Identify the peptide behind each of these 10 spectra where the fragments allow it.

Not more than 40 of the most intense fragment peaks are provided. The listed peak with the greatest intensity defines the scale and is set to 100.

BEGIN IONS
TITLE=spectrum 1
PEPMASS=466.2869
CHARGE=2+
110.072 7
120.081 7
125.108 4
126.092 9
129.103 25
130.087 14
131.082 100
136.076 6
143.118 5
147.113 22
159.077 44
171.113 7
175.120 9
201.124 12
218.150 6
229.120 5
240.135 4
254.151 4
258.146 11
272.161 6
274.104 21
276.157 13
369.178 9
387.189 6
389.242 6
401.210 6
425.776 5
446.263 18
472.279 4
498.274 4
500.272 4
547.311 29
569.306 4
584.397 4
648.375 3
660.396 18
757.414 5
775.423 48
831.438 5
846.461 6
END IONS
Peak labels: 147.11 is y1, 218.15 is y2, 648.38 is y6, 171.11 is b1, 129.10 is y1-H2O, 130.09 is y1-NH3, 201.12 is y2-NH3, 143.12 is a1
Likeliest peptide: [Acetyl]-KLM[Oxidation]VALAK
Confidence: toss-up
Neutral mass: 930.559 Da

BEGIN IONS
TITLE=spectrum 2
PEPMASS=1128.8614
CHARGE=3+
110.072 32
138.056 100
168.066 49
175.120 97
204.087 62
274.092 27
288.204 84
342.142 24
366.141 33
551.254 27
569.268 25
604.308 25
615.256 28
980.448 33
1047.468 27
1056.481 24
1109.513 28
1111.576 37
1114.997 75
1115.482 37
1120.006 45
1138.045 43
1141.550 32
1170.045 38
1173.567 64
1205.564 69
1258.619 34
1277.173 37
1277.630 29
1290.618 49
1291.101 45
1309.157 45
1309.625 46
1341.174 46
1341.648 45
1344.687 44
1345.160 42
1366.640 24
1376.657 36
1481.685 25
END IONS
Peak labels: none
Likeliest peptide: no confident match
Neutral mass: 3383.562 Da

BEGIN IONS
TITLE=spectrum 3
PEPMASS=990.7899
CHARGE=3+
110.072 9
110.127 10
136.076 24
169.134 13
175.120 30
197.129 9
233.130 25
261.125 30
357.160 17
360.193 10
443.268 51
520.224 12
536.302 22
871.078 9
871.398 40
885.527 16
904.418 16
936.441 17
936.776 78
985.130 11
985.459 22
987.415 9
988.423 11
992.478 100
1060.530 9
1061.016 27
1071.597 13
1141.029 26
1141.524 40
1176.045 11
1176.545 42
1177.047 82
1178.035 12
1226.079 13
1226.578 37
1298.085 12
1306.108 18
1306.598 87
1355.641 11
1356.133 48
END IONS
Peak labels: 175.12 is y1, 885.53 is y7, 443.27 is y7^2+, 1071.60 is y9, 536.30 is y9^2+, 992.48 is y16^2+, 1061.02 is y17^2+, 1141.03 is y18^2+, 1176.55 is y19^2+, 1226.08 is y20^2+, 1306.11 is y21^2+, 1355.64 is y22^2+, 261.13 is b2, 360.19 is b3, 520.22 is b4, 987.42 is b8, 233.13 is a2, 985.13 is precursor-NH3^3+, 169.13 is PV-CO internal, 197.13 is PV internal, 357.16 is PVC[Carbamidomethyl] internal, 110.07 is immonium H, 136.08 is immonium Y, 985.46 is precursor-NH3^3+ M+1, 988.42 is b8 M+1, 1141.52 is y18^2+ M+1, 1177.05 is y19^2+ M+1
Likeliest peptide: YPVC[Carbamidomethyl]VAC[Carbamidomethyl]HPC[Carbamidomethyl]FQ[Deamidated]TYDADLREQALR
Confidence: likely
Neutral mass: 2969.348 Da

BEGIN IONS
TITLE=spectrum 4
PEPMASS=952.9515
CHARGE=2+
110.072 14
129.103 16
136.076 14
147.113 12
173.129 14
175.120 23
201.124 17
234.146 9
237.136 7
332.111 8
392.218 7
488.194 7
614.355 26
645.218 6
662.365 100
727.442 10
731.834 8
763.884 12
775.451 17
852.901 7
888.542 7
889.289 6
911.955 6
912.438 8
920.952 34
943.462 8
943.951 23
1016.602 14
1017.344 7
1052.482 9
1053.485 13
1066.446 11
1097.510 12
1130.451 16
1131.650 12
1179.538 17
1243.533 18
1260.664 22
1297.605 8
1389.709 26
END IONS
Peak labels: 175.12 is y1, 662.37 is y5, 775.45 is y6, 888.54 is y7, 1016.60 is y8, 1260.66 is y10, 1389.71 is y11, 763.88 is y12^2+, 889.29 is b8, 1017.34 is b9, 1130.45 is b10, 1243.53 is b11, 1066.45 is b10-CH4SO, 1179.54 is b11-CH4SO, 920.95 is precursor-CH4SO^2+, 943.95 is precursor-H2O^2+, 110.07 is immonium H, 136.08 is immonium Y
Likeliest peptide: SGM[Oxidation]SHEEDQLIPNLYR
Confidence: toss-up
Neutral mass: 1903.888 Da

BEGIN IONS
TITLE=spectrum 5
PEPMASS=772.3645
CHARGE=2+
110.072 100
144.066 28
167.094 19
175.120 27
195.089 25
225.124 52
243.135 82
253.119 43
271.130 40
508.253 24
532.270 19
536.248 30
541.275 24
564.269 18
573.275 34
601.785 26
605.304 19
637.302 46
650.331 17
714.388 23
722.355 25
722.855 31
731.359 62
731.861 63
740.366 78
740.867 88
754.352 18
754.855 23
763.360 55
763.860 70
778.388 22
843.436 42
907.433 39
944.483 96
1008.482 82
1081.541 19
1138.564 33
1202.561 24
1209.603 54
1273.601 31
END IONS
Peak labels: 175.12 is y1, 650.33 is y5, 778.39 is y6, 907.43 is y7, 1008.48 is y8, 573.28 is y9^2+, 1202.56 is y10, 601.79 is y10^2+, 1273.60 is y11, 271.13 is b2, 536.25 is b5, 637.30 is b6, 714.39 is y6-CH4SO, 843.44 is y7-CH4SO, 944.48 is y8-CH4SO, 1081.54 is y9-CH4SO, 541.28 is y9-CH4SO^2+, 564.27 is y9-H2O^2+, 1138.56 is y10-CH4SO, 1209.60 is y11-CH4SO, 253.12 is b2-H2O, 144.07 is a1, 243.14 is a2, 508.25 is a5, 740.37 is precursor-CH4SO^2+, 763.36 is precursor-H2O^2+, 167.09 is GH-CO internal, 195.09 is GH internal, 110.07 is immonium H, 740.87 is precursor-CH4SO^2+ M+1, 763.86 is precursor-H2O^2+ M+1
Likeliest peptide: [Acetyl]-EVAGHTEQLQM[Oxidation]SR
Confidence: toss-up
Neutral mass: 1542.714 Da

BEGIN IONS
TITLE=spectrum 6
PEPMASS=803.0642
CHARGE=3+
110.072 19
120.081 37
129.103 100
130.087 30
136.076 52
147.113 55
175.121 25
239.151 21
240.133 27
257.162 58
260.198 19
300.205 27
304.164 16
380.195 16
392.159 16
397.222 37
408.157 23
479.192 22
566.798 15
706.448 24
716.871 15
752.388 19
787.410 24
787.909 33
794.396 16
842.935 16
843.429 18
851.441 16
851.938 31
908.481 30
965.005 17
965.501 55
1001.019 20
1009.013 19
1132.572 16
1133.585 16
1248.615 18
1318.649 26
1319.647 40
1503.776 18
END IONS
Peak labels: 147.11 is y1, 260.20 is y2, 1132.57 is y10, 566.80 is y10^2+, 1318.65 is y12, 787.41 is y15^2+, 851.44 is y16^2+, 965.01 is y18^2+, 257.16 is b2, 408.16 is b3, 479.19 is b4, 129.10 is y1-H2O, 130.09 is y1-NH3, 842.94 is y16-NH3^2+, 239.15 is b2-H2O, 240.13 is b2-NH3, 787.91 is y15^2+ M+1, 843.43 is y16-NH3^2+ M+1, 851.94 is y16^2+ M+1, 1133.59 is y10 M+1, 1319.65 is y12 M+1
Likeliest peptide: KQC[Trioxidation]ANLQAAIADAEQRGEMALK
Confidence: toss-up
Neutral mass: 2406.171 Da

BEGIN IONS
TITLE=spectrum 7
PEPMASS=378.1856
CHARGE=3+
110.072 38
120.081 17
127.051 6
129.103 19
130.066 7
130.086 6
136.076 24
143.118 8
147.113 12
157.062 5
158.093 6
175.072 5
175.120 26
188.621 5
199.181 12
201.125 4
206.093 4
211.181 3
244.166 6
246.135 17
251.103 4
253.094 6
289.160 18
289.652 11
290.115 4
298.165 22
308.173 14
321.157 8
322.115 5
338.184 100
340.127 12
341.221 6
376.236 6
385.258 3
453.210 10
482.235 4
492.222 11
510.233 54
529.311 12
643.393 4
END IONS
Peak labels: 175.12 is y1, 338.18 is y2, 453.21 is y3, 308.17 is b3, 510.23 is b5, 158.09 is y1-NH3, 321.16 is y2-NH3, 492.22 is b5-H2O, 143.12 is a2, 482.24 is a5, 201.13 is SI internal, 253.09 is HN[Deamidated] internal, 322.12 is HN[Deamidated]S-H2O internal, 340.13 is HN[Deamidated]S internal, 110.07 is immonium H, 136.08 is immonium Y
Likeliest peptide: GIHN[Deamidated]SIGDYR
Confidence: very likely
Monoisotopic mass: 1131.5309 Da; Precursor mass error: +3.6 ppm; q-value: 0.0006; Protein match: Desmoplakin (DSP, P15924); Location: 223-232; Neutral mass: 1131.535 Da

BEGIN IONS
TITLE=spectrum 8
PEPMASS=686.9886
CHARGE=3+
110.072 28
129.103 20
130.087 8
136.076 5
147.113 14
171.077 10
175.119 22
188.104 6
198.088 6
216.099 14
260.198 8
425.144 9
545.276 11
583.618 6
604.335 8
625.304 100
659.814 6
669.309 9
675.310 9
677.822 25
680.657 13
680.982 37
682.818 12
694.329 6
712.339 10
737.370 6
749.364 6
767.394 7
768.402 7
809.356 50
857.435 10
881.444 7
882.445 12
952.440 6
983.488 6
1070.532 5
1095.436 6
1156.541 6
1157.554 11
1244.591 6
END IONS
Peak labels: 175.12 is y1, 749.36 is y6, 625.30 is y10^2+, 682.82 is y11^2+, 583.62 is y14^3+, 425.14 is b4, 694.33 is b6, 809.36 is b7, 952.44 is y16-NH3^2+, 680.66 is precursor-H2O^3+, 680.98 is precursor-NH3^3+, 110.07 is immonium H
Likeliest peptide: HGDDLRN[Deamidated]TRNEISEMNR with an M+1 precursor
Confidence: toss-up
Neutral mass: 2057.944 Da (M+1 peak)

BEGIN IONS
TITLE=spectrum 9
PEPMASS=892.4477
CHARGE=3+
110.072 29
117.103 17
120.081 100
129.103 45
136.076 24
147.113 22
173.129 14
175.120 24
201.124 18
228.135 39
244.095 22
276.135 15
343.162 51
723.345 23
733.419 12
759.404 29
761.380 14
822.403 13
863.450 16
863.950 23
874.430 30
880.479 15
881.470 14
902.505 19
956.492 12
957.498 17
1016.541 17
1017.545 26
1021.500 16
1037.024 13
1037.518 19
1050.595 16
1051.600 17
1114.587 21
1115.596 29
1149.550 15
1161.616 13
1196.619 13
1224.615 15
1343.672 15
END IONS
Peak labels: 175.12 is y1, 733.42 is y6, 880.48 is y7, 1017.55 is y8, 1114.59 is y9, 1343.67 is y11, 863.95 is y15^2+, 1037.02 is y18^2+, 1224.62 is y21^2+, 228.14 is b2, 343.16 is b3, 863.45 is y7-NH3, 1050.60 is y9-CH4SO, 1149.55 is b20-H2O^2+, 244.10 is QD internal, 110.07 is immonium H, 120.08 is immonium F, 1037.52 is y18^2+ M+1, 1051.60 is y9-CH4SO M+1, 1115.60 is y9 M+1
Likeliest peptide: VQDLFC[Carbamidomethyl]SVGLNVN[Deamidated]NPHFLIM[Oxidation]QGR
Confidence: toss-up
Other candidates: VQDLFC[Carbamidomethyl]SVGLNVNN[Deamidated]PHFLIM[Oxidation]QGR, long shot
Protein match: Structural maintenance of chromosomes protein 2 (SMC2, O95347); Location: 127-149; Neutral mass: 2674.321 Da

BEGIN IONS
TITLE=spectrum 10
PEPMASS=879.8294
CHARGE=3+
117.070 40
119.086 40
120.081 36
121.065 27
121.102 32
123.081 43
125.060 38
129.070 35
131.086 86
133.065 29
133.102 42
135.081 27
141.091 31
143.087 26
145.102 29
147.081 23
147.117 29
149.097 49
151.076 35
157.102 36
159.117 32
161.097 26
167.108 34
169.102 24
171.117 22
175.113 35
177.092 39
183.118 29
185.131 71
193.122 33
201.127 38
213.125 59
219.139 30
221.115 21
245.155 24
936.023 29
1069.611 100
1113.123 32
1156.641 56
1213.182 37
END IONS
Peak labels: 936.02 is y17^2+, 1069.61 is y20^2+, 1113.12 is y21^2+, 1156.64 is y22^2+, 1213.18 is y23^2+, 213.13 is b2, 185.13 is a2
Likeliest peptide: [Acetyl]-AVLSSPAVTEQEVAQVASAILSLRR
Confidence: long shot
Neutral mass: 2636.466 Da

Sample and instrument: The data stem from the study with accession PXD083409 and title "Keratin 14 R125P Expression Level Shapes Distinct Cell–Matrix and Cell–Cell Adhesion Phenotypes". Sample: Homo sapiens. Sample details: material: integrin adhesion complexes from keratinocytes; time: 72 h culture; extract: DTBP-crosslinked integrin adhesion complex isolation, in-gel trypsin digestion. Protein cleavage by trypsin. Recorded on Q Exactive HF.